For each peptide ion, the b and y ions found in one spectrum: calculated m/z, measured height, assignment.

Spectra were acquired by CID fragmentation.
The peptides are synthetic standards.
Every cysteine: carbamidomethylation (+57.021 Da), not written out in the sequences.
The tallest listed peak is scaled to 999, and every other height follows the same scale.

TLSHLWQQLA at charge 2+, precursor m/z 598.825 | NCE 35
203.139   30 y2
331.198   30 y3
439.230   10 b4
459.256   30 y4
497.759   280 b8++
552.314   30 b5
554.301   999 b9++
645.336   10 y5
738.393   70 b6
866.452   100 b7
982.510   20 y8
994.510   160 b8

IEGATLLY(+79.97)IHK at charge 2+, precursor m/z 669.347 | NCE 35
243.134   110 b2
284.172   60 y2
300.155   130 b3
371.193   100 b4
397.256   100 y3
472.240   110 b5
484.254   60 y7++
519.773   80 y8++
548.284   939 y9++
585.324   240 b6
596.294   90 b10++
612.805   370 y10++
640.285   729 y4
698.408   100 b7
753.370   999 y5
866.454   589 y6
941.438   70 b8
967.501   699 y7
1038.538   50 y8
1054.522   60 b9
1095.560   390 y9
1191.581   140 b10

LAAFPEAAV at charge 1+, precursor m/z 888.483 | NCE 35
403.234   20 b4
486.256   729 y5
500.287   20 b5
629.329   120 b6
633.324   230 y6
700.366   539 b7
704.361   100 y7
771.404   999 b8

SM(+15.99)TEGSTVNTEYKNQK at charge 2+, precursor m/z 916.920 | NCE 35
275.171   10 y2
336.122   42 b3
389.214   270 y3
465.165   42 b4
512.757   21 y8++
517.309   198 y4
522.186   31 b5
609.218   52 b6
656.331   83 y11++
680.373   614 y5
684.841   270 y12++
710.266   42 b7
722.817   10 b13++
749.363   166 y13++
779.838   10 b14++
799.886   624 y14++
809.335   437 b8
843.867   156 b15++
873.404   156 y15++
910.463   104 y7
1024.506   999 y8
1123.574   416 y9
1153.468   104 b11
1224.622   406 y10
1311.654   187 y11
1316.531   52 b12
1368.675   635 y12
1444.626   125 b13
1497.718   125 y13
1558.669   114 b14
1598.766   135 y14
1686.728   42 b15

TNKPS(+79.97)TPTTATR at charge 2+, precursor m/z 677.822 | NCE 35
216.098   140 b2
276.167   50 y2
344.193   290 b3
347.204   50 y3
403.676   10 b7++
441.246   50 b4
448.251   90 y4
457.703   40 y8++
506.229   40 y9++
540.242   10 b10++
549.299   60 y5
570.276   649 y10++
590.766   20 b11++
608.244   20 b5
627.298   60 y11++
646.352   759 y6
709.292   60 b6
747.400   270 y7
907.392   20 b8
914.398   999 y8
1008.440   20 b9
1011.451   909 y9
1079.477   50 b10
1139.546   20 y10
1180.525   30 b11

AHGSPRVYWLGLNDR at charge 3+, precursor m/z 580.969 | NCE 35
175.119   20 y1
209.103   90 b2
517.273   30 y4
518.764   20 y8++
527.765   40 b9++
574.294   130 y5
612.817   20 b11++
669.359   10 b12++
687.378   30 y6
694.875   50 y11++
738.391   80 y12++
766.902   999 y13++
783.894   70 b14++
868.442   10 b8
1054.522   10 b9

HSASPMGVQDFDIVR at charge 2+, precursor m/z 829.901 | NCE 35
296.135   31 b3
383.167   138 b4
387.271   169 y3
502.298   31 y4
611.261   46 b6
638.821   230 y11++
649.367   446 y5
668.282   31 b7
682.337   108 y12++
742.846   31 b14++
761.372   46 y14++
764.394   108 y6
767.350   138 b8
892.452   230 y7
895.409   61 b9
991.521   77 y8
1010.436   292 b10
1048.542   277 y9
1157.504   31 b11
1179.583   92 y10
1272.531   184 b12
1276.635   999 y11
1363.667   415 y12
1385.615   31 b13
1434.705   492 y13
1484.684   77 b14
1521.737   169 y14

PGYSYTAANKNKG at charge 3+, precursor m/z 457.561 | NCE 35
155.081   30 b2
204.134   20 y2
280.661   30 y5++
316.180   80 y6++
318.177   80 y3
351.698   100 y7++
402.222   60 y8++
405.177   70 b4
446.272   170 y4
483.754   40 y9++
527.270   140 y10++
560.315   150 y5
568.240   130 b5
584.275   60 b11++
608.801   470 y11++
631.352   140 y6
637.312   999 y12++
648.323   30 b12++
669.288   50 b6
702.389   100 y7
740.325   60 b7
803.437   30 y8
811.362   10 b8

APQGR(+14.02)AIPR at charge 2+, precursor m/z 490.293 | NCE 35
169.097   30 b2
175.119   190 y1
262.651   20 b5++
272.172   430 y2
297.156   30 b3
298.169   10 b6++
313.708   20 y5++
342.219   80 y6++
354.177   60 b4
354.711   20 b7++
385.256   130 y3
403.238   30 b8++
406.248   120 y7++
454.775   200 y8++
456.293   450 y4
524.294   80 b5
595.331   110 b6
683.431   30 y6
708.415   999 b7
805.468   160 b8
811.490   10 y7

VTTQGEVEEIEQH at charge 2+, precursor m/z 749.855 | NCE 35
284.135   90 y2
413.178   360 y3
430.230   50 b4
487.251   40 b5
526.262   300 y4
599.273   120 y10++
616.294   120 b6
649.797   729 y11++
655.305   340 y5
700.320   180 y12++
715.362   180 b7
784.347   729 y6
844.405   110 b8
883.416   539 y7
973.447   150 b9
1012.458   190 y8
1069.480   999 y9
1086.531   330 b10
1197.538   120 y10
1215.574   70 b11
1298.586   120 y11
1343.633   60 b12

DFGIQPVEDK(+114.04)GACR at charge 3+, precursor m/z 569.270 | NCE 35
175.119   10 y1
263.103   70 b2
320.124   80 b3
353.177   10 y5++
406.187   20 y3
410.690   30 y6++
433.208   90 b4
463.208   40 y4
475.211   40 y7++
561.267   20 b5
573.272   20 y9++
622.301   10 b10++
637.301   330 y10++
650.812   30 b11++
693.843   50 y11++
705.346   20 y5
722.354   999 y12++
757.388   30 b7
949.416   20 y7
1145.537   10 y9

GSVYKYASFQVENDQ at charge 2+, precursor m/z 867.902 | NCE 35
244.129   10 b3
262.103   50 y2
376.146   130 y3
407.193   90 b4
505.189   220 y4
535.287   70 b5
604.257   320 y5
615.811   10 b11++
680.333   50 b12++
698.351   230 b6
732.316   759 y6
737.354   140 b13++
746.341   340 y12++
769.388   999 b7
794.868   589 b14++
795.875   230 y13++
839.391   50 y14++
856.420   220 b8
879.384   140 y7
966.416   589 y8
1003.488   879 b9
1037.453   120 y9
1131.547   480 b10
1200.517   240 y10
1230.615   659 b11
1328.612   100 y11
1359.658   250 b12
1473.701   120 b13
1491.675   140 y12
1588.728   130 b14
1590.743   70 y13